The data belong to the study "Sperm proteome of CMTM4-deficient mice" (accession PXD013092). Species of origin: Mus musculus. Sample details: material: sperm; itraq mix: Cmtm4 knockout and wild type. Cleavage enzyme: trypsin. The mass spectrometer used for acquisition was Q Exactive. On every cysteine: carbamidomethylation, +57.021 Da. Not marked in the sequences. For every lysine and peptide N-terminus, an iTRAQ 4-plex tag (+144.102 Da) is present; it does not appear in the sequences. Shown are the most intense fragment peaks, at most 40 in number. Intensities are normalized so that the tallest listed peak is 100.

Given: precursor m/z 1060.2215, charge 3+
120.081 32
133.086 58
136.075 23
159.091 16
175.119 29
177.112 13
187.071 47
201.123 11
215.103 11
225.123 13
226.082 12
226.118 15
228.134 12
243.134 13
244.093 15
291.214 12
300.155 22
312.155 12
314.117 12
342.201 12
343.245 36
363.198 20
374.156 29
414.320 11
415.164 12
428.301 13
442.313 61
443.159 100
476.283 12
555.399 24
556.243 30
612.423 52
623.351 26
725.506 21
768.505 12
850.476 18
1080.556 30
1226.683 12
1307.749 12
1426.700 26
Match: VVVIGIGNSGADVANEISCVTEQVFLSTR, 90%
Precursor error: -1.1 ppm; Matched intensity: 59%; Backbone bonds with an ion: 13 of 28; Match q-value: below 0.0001; Species: Mus musculus; Residues whose order the peaks leave open: V1-V2, G7-D12, V13-I17, S18-V20, T21-E22, Q23-V24, S27-T28
Annotation: 120.081 [imm F]; 175.119 [y1+]; 187.071 [AD internal]; 201.123 [IS internal]; 215.103 [DV internal]; 225.123 [EI-H2O internal]; 226.082 [NE-H2O internal]; 228.134 [QV internal]; 243.134 [EI internal]; 244.093 [NE internal]; 343.245 [b2+]; 363.198 [y3+]; 414.320 [a3+]; 442.313 [b3+]; 476.283 [y4+]; 555.399 [b4+]; 612.423 [b5+]; 623.351 [y5+]; 725.506 [b6+]; 850.476 [y7+]; 1080.556 [y9+]; 1226.683 [b12+]; 1307.749 [b13-H2O+]; 1426.700 [y12+]